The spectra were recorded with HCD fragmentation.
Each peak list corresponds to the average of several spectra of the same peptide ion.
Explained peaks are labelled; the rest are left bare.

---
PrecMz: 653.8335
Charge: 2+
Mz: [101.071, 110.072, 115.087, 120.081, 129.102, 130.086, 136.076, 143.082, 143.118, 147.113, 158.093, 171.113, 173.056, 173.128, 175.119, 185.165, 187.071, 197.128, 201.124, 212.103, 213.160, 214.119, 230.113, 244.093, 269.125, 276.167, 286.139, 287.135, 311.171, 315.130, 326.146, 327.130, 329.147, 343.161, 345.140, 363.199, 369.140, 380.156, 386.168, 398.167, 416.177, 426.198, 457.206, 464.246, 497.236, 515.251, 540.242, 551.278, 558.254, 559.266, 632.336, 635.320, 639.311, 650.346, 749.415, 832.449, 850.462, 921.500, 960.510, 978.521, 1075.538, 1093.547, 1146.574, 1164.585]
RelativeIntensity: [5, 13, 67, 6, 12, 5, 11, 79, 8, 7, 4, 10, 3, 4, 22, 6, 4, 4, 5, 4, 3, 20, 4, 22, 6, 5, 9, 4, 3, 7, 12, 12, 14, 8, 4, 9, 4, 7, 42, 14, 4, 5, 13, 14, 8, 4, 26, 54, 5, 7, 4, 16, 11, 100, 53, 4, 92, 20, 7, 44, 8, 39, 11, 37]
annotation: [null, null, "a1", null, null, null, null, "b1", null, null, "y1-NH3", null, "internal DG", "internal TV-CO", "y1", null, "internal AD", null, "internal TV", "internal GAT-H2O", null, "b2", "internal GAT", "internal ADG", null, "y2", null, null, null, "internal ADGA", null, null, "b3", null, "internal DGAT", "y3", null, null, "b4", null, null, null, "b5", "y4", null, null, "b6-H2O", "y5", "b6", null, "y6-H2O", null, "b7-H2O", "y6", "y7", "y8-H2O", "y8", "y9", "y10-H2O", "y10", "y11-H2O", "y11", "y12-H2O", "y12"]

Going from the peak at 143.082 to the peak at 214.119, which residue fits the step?
Subtraction gives 71.037, which matches the residue mass of alanine (A) (71.037).

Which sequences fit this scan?
(+43.01)-VADGATVVSTSTR
Est. probability: 99%
Other contenders: none close

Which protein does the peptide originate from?
Aconitate hydratase B (acnB, P36683), residues 779 to 791.

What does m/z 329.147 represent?
For m/z 329.147, the assignment is b3: the first 3 residues (VAD), charge 1+.